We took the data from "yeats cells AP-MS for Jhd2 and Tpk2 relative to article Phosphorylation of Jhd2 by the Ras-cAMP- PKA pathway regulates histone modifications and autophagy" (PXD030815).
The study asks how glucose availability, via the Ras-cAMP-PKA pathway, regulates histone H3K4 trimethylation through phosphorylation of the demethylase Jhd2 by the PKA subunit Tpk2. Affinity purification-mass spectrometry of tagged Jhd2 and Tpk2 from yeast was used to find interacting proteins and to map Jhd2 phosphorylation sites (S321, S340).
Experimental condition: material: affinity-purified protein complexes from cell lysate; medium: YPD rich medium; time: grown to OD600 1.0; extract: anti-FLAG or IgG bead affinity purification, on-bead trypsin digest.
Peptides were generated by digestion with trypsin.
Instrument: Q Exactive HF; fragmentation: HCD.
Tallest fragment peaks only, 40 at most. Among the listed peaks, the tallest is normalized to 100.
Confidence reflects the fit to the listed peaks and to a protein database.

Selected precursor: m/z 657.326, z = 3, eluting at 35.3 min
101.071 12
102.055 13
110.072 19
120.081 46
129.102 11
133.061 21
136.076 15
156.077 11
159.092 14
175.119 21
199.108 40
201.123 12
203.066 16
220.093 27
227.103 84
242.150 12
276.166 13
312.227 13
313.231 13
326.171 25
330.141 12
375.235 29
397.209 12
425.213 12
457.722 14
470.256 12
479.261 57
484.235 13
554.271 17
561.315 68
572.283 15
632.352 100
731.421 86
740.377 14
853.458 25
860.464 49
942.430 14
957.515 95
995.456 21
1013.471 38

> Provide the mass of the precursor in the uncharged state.
1968.956 Da, obtained as 3 × (m/z − 1.00728).

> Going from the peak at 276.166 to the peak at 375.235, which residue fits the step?
Gap: 99.069 | Match: valine (V) | Residue mass: 99.068

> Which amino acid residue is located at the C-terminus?
R, arginine.

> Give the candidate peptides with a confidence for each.
* EKDHVEGFAPEVAWVTR [0.90]

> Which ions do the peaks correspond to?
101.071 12 none
102.055 13 a1
110.072 19 imm. H
120.081 46 imm. F
129.102 11 none
133.061 21 none
136.076 15 none
156.077 11 none
159.092 14 imm. W
175.119 21 y1
199.108 40 internal-PE-28
201.123 12 internal-VT
203.066 16 none
220.093 27 none
227.103 84 internal-PE
242.150 12 none
276.166 13 y2
312.227 13 none
313.231 13 none
326.171 25 internal-PEV
330.141 12 none
375.235 29 y3
397.209 12 internal-APEV
425.213 12 none
457.722 14 none
470.256 12 y8-18^2
479.261 57 y8^2
484.235 13 none
554.271 17 none
561.315 68 y4
572.283 15 none
632.352 100 y5
731.421 86 y6
740.377 14 none
853.458 25 none
860.464 49 y7
942.430 14 b8
957.515 95 y8
995.456 21 b9-18
1013.471 38 b9

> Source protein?
Putative proline--tRNA ligase YHR020W (YHR020W, P38708), residues 261 to 277.

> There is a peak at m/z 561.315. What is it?
It is y4 at m/z 561.315: the last 4 residues (WVTR), charge 1+.

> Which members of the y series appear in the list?
y1, y2, y3, y4, y5, y6, y7 and y8.